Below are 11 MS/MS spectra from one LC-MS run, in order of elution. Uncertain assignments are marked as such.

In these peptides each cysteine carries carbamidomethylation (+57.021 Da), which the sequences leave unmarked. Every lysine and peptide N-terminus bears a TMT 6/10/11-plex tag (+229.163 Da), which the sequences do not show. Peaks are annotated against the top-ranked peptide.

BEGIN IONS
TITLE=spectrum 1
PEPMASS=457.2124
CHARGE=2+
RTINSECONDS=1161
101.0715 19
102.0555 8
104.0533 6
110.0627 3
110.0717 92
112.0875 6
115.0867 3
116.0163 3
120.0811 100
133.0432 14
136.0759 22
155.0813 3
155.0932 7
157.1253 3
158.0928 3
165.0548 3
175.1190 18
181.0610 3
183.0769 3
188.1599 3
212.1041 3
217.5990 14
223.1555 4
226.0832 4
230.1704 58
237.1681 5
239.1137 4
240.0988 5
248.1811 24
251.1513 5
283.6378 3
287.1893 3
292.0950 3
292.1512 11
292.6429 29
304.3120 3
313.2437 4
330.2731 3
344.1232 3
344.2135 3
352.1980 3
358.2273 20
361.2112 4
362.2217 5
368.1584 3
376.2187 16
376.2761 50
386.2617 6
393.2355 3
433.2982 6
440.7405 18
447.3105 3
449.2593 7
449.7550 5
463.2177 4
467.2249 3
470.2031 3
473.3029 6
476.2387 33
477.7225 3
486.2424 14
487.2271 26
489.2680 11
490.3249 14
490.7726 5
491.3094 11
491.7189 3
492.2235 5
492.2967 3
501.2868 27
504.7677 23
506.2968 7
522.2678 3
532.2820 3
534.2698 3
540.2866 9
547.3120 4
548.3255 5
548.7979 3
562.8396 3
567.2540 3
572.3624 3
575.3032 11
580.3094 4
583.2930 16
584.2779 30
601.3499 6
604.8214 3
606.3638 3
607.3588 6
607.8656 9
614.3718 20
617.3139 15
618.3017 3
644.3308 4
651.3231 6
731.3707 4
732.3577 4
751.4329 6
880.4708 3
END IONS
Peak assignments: nothing assigned
Candidate: no peptide assigned
Precursor neutral mass: 912.410 Da

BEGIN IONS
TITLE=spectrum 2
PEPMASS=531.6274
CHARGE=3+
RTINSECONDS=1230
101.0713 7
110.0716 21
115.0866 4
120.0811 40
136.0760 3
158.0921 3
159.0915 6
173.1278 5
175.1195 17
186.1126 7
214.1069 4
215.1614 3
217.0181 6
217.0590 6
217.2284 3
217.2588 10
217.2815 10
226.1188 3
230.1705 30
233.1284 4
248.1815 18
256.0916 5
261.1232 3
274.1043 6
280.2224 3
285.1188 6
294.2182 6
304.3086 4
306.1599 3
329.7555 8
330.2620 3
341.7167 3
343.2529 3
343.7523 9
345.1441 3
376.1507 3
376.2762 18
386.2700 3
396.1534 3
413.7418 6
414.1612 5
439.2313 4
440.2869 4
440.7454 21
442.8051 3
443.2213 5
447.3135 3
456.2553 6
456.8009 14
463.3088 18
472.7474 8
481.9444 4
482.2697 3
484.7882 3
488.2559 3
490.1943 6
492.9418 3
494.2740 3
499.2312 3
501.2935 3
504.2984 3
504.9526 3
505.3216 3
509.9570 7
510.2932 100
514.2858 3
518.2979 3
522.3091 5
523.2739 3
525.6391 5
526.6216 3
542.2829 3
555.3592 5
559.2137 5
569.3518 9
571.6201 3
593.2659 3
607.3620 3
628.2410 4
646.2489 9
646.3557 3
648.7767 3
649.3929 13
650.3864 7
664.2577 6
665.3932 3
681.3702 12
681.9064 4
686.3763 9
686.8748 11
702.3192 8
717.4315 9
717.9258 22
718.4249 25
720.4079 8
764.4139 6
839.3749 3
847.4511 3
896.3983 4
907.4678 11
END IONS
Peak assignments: 376.2762 is y1 +K, 463.3088 is y2 +S, 649.3929 is y3 +W, 764.4139 is y4 +D, 386.2700 is b1 +R, 341.7167 is b4^2+ +APQ, 472.7474 is b6^2+ +M[Oxidation]D, 847.4511 is y5-CH4SO, 440.2869 is b2-NH3, 665.3932 is b4-NH3, 510.2932 is p-CH4SO^3+, 101.0713 is imm. Q, 159.0915 is imm. W, 230.1705 is intact tag
Candidate: RAPQM[Oxidation]DWSK
Chance of being right: 80%
Precursor neutral mass: 1591.860 Da

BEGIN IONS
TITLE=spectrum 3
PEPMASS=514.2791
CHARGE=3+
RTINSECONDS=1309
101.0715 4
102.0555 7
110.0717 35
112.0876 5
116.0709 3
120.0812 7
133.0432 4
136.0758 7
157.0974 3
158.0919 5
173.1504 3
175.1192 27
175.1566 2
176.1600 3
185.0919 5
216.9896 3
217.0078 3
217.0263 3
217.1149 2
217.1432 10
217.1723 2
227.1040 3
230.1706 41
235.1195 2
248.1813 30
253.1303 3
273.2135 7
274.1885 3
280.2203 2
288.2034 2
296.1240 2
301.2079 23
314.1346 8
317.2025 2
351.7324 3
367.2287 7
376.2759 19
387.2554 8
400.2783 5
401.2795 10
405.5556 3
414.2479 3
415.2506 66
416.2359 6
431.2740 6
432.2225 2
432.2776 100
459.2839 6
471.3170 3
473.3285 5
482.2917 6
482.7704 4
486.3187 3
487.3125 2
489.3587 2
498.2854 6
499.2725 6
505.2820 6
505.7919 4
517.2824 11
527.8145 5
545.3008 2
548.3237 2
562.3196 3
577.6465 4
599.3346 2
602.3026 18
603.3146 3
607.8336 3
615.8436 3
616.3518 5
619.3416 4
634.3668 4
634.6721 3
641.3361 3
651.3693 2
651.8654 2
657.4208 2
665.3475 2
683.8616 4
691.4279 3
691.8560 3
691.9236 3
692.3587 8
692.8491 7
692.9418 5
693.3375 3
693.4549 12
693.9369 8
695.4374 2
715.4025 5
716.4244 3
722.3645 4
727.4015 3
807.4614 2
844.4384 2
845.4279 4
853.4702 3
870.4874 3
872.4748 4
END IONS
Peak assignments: nothing assigned
Candidate: unidentified
Precursor neutral mass: 1539.815 Da

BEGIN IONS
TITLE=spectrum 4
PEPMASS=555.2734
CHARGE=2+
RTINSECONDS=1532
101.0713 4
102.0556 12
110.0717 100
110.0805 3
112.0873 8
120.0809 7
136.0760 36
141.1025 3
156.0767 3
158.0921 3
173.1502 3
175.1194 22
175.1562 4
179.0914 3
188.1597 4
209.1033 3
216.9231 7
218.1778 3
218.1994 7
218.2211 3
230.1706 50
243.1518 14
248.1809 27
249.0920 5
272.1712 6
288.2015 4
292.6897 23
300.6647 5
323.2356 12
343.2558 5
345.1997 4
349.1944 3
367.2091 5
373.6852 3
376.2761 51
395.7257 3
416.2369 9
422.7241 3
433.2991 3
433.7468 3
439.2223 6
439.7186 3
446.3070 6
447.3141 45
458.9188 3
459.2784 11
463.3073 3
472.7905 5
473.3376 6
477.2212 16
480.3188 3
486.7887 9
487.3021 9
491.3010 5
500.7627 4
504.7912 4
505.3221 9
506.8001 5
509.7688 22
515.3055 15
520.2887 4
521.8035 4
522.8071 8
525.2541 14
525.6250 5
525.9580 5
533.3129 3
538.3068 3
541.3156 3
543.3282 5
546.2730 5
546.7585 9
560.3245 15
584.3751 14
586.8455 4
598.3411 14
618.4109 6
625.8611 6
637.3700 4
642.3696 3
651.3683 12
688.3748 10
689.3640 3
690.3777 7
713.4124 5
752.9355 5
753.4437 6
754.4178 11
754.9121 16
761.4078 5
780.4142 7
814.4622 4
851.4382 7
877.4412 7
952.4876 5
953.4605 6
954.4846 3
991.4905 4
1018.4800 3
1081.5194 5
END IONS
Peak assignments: nothing assigned
Candidate: unidentified
Precursor neutral mass: 1108.532 Da

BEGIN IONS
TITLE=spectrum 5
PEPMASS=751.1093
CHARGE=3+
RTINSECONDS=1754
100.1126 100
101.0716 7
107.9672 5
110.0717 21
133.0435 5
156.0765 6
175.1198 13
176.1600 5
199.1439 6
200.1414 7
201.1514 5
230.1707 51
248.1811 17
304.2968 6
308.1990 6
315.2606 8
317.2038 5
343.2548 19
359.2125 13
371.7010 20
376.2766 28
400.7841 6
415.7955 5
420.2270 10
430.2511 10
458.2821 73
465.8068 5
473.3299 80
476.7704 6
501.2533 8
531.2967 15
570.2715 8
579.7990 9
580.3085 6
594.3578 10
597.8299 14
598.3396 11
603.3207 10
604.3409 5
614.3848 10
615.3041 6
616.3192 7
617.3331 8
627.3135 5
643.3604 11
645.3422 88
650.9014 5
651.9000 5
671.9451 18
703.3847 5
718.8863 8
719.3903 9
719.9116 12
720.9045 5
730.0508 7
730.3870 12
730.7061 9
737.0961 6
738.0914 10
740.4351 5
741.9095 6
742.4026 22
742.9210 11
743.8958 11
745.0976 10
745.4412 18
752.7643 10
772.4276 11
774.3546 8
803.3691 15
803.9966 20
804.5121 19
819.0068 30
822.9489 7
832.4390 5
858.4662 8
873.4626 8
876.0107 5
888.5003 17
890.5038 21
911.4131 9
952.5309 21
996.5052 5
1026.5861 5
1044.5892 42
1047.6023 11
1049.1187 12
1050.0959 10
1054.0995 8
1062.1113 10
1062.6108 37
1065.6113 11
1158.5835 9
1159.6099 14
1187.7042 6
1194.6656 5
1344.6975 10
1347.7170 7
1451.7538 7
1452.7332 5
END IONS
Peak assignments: nothing assigned
Candidate: no reliable match
Precursor neutral mass: 2250.306 Da

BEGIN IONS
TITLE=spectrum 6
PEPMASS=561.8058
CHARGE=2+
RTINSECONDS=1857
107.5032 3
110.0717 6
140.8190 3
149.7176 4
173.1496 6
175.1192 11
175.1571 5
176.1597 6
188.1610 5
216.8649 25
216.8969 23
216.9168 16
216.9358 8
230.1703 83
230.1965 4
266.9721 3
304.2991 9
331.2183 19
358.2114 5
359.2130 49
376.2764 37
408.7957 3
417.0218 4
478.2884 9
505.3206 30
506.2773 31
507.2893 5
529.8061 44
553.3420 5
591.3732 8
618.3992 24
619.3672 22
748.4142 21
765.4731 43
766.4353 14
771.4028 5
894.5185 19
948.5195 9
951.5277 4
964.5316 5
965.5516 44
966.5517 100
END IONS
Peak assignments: nothing assigned
Candidate: unknown
Precursor neutral mass: 1121.597 Da

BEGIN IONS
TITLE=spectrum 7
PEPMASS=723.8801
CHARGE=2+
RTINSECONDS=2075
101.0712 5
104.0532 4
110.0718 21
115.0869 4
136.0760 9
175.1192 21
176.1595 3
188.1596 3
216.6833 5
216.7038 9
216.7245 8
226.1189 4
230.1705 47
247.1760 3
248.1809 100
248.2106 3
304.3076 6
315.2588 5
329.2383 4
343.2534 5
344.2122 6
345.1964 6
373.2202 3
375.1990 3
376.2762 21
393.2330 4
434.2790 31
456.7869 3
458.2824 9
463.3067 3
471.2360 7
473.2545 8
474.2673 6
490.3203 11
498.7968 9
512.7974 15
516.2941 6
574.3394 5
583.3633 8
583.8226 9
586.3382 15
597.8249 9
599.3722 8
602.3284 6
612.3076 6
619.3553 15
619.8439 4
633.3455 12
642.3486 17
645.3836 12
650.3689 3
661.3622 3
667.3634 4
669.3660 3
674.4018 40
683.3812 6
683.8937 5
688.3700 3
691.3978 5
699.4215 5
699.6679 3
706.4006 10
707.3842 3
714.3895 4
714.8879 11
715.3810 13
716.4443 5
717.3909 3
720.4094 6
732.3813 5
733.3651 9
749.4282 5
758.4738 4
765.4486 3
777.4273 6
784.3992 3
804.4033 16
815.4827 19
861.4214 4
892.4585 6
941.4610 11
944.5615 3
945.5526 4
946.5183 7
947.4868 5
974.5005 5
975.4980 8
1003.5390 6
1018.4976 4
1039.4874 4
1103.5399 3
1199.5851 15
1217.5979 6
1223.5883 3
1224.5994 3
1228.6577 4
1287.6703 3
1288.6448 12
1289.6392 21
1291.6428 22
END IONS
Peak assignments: nothing assigned
Candidate: no reliable match
Precursor neutral mass: 1445.746 Da

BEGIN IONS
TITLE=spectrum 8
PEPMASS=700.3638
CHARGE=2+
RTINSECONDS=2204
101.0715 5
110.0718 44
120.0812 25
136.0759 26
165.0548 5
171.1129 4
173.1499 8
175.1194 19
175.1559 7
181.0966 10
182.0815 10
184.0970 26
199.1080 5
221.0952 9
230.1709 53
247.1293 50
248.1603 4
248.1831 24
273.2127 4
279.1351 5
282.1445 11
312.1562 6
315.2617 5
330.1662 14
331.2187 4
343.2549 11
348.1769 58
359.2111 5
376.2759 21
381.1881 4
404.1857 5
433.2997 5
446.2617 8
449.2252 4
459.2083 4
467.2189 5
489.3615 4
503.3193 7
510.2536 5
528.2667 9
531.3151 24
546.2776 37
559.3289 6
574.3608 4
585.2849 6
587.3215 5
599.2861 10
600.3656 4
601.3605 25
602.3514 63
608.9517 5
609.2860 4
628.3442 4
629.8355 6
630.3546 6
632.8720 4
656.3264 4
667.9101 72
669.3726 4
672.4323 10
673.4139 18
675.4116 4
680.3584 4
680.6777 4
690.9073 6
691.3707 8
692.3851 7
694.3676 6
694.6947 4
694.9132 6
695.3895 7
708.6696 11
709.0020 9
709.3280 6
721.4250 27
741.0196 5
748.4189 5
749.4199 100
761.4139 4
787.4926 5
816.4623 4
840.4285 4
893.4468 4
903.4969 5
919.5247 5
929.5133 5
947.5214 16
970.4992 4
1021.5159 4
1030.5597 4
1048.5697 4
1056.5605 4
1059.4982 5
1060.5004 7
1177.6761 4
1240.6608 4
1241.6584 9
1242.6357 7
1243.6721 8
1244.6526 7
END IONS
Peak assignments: nothing assigned
Candidate: none found
Precursor neutral mass: 1398.713 Da

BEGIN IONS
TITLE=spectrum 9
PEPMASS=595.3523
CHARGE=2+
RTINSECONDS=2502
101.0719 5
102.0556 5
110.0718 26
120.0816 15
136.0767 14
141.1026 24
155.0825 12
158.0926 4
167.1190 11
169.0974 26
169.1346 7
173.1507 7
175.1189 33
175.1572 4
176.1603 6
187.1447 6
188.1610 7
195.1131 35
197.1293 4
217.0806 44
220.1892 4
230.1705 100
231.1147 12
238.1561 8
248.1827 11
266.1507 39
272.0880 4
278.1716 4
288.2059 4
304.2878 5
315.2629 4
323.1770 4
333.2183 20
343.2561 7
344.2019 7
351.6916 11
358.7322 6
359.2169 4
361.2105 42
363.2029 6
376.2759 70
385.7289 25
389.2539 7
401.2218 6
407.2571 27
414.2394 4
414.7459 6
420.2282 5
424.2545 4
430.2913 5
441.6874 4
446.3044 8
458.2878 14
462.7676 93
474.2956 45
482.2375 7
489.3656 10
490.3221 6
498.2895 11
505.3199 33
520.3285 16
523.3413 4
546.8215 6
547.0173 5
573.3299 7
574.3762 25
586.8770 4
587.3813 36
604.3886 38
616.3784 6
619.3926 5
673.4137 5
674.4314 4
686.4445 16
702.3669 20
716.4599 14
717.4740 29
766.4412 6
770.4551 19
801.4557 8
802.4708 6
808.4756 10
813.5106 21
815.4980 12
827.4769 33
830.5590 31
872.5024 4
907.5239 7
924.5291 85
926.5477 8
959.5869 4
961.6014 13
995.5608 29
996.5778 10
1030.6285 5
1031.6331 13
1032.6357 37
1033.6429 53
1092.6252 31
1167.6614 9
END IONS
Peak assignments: nothing assigned
Candidate: not identified
Precursor neutral mass: 1188.690 Da

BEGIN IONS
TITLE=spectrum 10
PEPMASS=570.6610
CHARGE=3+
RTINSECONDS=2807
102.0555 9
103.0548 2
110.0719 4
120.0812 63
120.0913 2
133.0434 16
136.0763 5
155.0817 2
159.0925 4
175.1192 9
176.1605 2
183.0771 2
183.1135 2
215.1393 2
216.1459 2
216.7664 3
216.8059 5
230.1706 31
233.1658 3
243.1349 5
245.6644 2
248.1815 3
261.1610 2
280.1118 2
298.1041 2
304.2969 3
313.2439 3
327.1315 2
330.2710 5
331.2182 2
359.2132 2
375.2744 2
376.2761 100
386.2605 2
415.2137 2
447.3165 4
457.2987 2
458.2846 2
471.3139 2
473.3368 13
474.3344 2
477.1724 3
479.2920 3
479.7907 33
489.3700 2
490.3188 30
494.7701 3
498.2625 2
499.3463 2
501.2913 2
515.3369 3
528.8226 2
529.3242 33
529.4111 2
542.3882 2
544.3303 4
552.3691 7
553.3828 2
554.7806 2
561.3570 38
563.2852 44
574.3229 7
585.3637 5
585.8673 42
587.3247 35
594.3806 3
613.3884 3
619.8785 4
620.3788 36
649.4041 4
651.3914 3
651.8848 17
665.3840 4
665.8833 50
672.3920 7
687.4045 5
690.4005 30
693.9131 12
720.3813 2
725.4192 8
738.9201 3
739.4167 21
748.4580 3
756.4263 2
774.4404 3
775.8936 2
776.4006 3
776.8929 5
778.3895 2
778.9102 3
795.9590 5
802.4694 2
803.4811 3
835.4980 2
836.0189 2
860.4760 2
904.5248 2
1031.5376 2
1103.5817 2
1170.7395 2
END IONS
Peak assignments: 376.2761 is y1 +K, 748.4580 is y4 +SVW, 835.4980 is y5 +S, 331.2182 is b1 +T, 574.3229 is b3 +GW, 687.4045 is b4 +I, 774.4404 is b5 +S, 756.4263 is b5-H2O, 1031.5376 is b8-H2O, 159.0925 is imm. W, 230.1706 is intact tag
Candidate: TGWISTSSVWK
Chance of being right: 75%
Precursor neutral mass: 1708.961 Da

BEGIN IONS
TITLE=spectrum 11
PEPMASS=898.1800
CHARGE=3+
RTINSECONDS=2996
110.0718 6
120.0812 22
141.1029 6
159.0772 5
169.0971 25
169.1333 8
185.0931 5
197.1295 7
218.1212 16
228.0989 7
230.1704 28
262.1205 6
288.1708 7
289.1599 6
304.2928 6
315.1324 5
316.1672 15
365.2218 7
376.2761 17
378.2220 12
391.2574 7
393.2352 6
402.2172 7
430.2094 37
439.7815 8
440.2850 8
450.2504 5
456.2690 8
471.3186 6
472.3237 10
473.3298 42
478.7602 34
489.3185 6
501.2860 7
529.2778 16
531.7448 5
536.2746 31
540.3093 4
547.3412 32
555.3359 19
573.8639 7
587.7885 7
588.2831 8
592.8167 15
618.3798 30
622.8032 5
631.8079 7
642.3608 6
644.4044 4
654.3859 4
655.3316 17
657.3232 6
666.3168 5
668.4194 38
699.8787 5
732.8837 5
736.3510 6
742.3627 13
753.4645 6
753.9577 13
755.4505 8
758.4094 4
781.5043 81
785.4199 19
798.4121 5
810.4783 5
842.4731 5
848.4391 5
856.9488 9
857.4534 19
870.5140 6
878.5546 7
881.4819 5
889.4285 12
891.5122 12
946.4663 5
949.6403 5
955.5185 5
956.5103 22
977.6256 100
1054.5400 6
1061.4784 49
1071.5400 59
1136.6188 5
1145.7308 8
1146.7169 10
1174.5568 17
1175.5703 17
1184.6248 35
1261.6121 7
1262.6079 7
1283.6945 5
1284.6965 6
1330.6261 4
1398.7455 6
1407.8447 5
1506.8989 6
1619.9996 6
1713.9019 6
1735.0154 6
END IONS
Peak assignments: nothing assigned
Candidate: unknown
Precursor neutral mass: 2691.518 Da

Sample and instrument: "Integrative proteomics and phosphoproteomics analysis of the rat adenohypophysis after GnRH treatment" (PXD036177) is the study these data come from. Species sampled: Rattus norvegicus. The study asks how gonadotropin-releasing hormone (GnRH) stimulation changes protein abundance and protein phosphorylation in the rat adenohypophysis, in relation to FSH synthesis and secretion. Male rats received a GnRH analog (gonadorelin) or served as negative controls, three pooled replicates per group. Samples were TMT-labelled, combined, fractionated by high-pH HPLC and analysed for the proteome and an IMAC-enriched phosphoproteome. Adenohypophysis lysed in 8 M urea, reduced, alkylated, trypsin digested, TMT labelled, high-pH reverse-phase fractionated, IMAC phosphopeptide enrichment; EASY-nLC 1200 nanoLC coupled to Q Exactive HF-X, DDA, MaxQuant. Sample details: material: adenohypophysis; multiplexed conditions: negative control and GnRH (gonadorelin) treated. Protease: trypsin. Spectra were acquired by HCD fragmentation.